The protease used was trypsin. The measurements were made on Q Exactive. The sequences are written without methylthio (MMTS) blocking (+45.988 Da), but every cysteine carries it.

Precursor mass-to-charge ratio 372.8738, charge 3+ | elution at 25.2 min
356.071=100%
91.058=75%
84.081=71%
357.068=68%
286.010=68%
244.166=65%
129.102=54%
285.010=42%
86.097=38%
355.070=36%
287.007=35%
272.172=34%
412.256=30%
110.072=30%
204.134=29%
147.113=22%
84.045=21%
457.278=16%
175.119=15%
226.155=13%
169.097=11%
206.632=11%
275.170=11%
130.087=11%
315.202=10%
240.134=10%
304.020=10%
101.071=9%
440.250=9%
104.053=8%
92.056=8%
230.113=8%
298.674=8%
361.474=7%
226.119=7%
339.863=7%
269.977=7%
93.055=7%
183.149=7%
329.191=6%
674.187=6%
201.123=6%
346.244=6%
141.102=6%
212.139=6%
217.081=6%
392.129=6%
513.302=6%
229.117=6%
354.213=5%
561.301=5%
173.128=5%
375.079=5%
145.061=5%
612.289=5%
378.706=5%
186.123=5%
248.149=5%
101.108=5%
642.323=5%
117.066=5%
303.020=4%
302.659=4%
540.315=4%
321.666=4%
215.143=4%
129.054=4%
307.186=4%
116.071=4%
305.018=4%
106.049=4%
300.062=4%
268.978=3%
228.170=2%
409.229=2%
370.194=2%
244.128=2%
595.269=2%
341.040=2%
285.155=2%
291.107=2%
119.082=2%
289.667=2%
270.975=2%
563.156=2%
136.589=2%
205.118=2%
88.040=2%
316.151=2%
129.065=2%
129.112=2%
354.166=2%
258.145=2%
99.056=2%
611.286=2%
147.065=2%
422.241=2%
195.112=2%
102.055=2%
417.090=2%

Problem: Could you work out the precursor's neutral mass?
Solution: With 1.00728 as the proton mass, (m/z − 1.00728) × 3 = 1115.600 Da.

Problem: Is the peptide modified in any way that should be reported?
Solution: Yes, this peptide has oxidation on M5.

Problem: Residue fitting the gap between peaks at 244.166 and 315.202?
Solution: The gap is 71.036, which matches alanine (A), residue mass 71.037.

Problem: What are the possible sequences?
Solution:
- KVTQM(ox)TPAPK (0.99)

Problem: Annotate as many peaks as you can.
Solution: {"84.045": "Imm-Q-NH3", "84.081": "Imm-K-NH3", "101.071": "Imm-Q", "101.108": "a1", "104.053": "Imm-M", "129.102": "y1-H2O", "130.087": "y1-NH3", "147.113": "y1", "206.632": "y4^2", "226.155": "y2-H2O", "228.170": "b2", "244.166": "y2", "248.149": "y5-H2O^2", "302.659": "b5^2", "315.202": "y3", "321.666": "y6-H2O^2", "412.256": "y4", "440.250": "b4-NH3", "457.278": "b4", "513.302": "y5", "540.315": "b5-CH4SO", "642.323": "y6-H2O"}

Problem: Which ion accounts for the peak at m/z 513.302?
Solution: The m/z 513.302 peak is y5, meaning the last 5 residues (TPAPK), charge 1+.

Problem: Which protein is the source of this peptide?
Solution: Large ribosomal subunit protein eL36B (RPL36B, O14455), residues 16 to 25.

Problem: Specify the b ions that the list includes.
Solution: b2, b4 and b5.